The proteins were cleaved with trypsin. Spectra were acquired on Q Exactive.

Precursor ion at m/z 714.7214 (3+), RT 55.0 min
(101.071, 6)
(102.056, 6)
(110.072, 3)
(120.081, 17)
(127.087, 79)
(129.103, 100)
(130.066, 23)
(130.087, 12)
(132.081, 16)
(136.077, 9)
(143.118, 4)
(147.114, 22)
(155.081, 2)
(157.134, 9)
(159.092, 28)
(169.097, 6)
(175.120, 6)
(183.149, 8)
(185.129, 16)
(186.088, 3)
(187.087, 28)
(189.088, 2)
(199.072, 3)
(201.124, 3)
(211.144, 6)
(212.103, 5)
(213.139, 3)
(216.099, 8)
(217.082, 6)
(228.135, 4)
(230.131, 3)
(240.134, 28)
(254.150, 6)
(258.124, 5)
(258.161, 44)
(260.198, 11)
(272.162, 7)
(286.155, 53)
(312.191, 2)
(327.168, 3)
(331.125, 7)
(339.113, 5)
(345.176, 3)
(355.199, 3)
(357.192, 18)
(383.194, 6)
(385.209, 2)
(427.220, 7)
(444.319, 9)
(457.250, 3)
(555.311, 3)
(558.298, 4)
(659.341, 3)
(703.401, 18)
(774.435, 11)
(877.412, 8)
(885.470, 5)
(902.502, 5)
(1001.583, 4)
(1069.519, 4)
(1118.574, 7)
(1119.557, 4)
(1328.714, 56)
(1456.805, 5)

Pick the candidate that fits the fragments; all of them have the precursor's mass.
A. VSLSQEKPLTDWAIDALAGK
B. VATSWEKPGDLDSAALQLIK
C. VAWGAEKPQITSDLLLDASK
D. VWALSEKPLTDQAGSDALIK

D, that is, VWALSEKPLTDQAGSDALIK.

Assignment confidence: almost certain, 99%
Annotation: 147.114 (y(1) +K), 260.198 (y(2) +I), 444.319 (y(4) +AL), 703.401 (y(7) +GSD), 774.435 (y(8) +A), 902.502 (y(9) +Q), 1118.574 (y(11) +TD), 1328.714 (y(13) +PL), 1456.805 (y(14) +K), 286.155 (b(2) +VW), 357.192 (b(3) +A), 129.103 (y(1)-H2O), 130.087 (y(1)-NH3), 885.470 (y(9)-NH3), 258.161 (a(2)), 216.099 (AGS internal), 254.150 (ALS-H2O internal), 272.162 (ALS internal), 312.191 (PLT internal), 327.168 (SEK-H2O internal), 331.125 (AGSD internal), 345.176 (SEK internal), 355.199 (EKP internal), 427.220 (PLTD internal), 101.071 (imm. Q), 102.056 (imm. E), 159.092 (imm. W)